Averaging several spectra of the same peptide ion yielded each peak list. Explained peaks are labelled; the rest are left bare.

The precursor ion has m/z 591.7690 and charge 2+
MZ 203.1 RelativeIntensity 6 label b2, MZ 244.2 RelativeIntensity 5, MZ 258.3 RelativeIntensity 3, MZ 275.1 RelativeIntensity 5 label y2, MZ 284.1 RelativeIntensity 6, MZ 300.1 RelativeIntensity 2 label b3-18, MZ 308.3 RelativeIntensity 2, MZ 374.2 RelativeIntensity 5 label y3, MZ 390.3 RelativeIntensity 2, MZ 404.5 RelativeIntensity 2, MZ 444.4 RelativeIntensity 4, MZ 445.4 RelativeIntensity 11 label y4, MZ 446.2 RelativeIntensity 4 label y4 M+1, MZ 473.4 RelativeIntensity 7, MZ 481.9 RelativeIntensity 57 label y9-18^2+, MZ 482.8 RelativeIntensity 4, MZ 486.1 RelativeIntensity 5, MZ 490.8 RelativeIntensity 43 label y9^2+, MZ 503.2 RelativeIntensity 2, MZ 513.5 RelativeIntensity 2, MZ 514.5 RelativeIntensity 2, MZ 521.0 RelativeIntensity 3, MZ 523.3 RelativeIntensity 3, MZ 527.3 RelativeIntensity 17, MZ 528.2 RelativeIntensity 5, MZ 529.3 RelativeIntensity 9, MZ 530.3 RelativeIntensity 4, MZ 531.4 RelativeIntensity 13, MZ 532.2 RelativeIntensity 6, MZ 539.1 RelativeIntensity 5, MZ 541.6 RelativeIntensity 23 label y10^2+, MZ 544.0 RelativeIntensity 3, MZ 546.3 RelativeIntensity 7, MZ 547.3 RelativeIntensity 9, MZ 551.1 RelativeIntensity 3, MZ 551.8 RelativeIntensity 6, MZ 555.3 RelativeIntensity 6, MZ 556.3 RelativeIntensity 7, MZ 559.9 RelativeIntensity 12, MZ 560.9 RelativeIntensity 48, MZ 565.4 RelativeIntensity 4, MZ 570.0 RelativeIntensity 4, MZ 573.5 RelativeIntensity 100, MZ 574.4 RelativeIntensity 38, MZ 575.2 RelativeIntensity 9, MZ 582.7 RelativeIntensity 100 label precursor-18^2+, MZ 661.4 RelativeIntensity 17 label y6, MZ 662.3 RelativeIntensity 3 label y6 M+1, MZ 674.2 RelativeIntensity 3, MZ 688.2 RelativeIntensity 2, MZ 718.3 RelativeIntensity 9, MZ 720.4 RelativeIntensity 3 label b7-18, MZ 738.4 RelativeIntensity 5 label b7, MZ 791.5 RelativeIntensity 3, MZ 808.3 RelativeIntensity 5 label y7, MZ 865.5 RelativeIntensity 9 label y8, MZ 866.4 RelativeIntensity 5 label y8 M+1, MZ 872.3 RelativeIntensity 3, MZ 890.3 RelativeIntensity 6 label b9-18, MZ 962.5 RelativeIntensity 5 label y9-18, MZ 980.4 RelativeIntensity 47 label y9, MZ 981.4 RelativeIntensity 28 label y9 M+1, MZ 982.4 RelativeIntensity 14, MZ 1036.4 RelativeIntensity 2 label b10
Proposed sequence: TTDGM[+15.9949]TDAVQK (0.99)
Mods: oxidation on M5
Molecular formula: C46H79N13O21S
Calculated mass: 1181.5234 Da
Bonds covered: 9 of 10

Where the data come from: Source species: Schizosaccharomyces pombe. Dissociation method: CID. Fragment m/z values are accurate only to about 0.5.